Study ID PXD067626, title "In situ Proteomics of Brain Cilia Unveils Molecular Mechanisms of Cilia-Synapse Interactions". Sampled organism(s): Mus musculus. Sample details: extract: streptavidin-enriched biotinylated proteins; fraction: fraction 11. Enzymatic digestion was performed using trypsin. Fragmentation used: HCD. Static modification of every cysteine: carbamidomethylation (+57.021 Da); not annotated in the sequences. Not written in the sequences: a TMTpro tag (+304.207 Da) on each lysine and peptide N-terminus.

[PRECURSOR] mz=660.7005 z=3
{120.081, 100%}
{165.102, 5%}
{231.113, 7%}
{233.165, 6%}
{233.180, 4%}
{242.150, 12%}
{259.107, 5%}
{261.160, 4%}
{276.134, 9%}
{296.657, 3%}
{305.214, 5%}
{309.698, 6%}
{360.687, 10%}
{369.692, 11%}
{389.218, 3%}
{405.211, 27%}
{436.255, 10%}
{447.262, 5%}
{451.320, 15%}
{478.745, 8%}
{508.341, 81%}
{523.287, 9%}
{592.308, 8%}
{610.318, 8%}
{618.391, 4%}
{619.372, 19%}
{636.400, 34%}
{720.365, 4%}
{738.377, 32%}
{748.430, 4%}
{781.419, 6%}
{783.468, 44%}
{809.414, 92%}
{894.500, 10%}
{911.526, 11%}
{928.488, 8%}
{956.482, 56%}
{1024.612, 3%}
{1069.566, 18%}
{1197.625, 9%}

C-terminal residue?
K, that is, lysine.

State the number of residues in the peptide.
Residue count: 12.

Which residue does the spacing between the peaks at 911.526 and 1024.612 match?
Delta = 113.086; match: leucine or isoleucine (L/I) (residue mass 113.084).

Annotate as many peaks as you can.
imm. F (120.081), int(FL-CO) (233.165), int(LQ) (242.150), int(FL) (261.160), int(QF) (276.134), whole tag (305.214), int(FLQ) (389.218), b1 (436.255), y1 (451.320), y2 (508.341), b2 (523.287), b3-H2O (592.308), b3 (610.318), y3-H2O (618.391), y3-NH3 (619.372), y3 (636.400), b4-H2O (720.365), b4 (738.377), a5 (781.419), y4 (783.468), b5 (809.414), y5-NH3 (894.500), y5 (911.526), a6 (928.488), b6 (956.482), y6 (1024.612), b7 (1069.566), b8 (1197.625)

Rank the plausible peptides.
MSSQAFLQFQGK 99%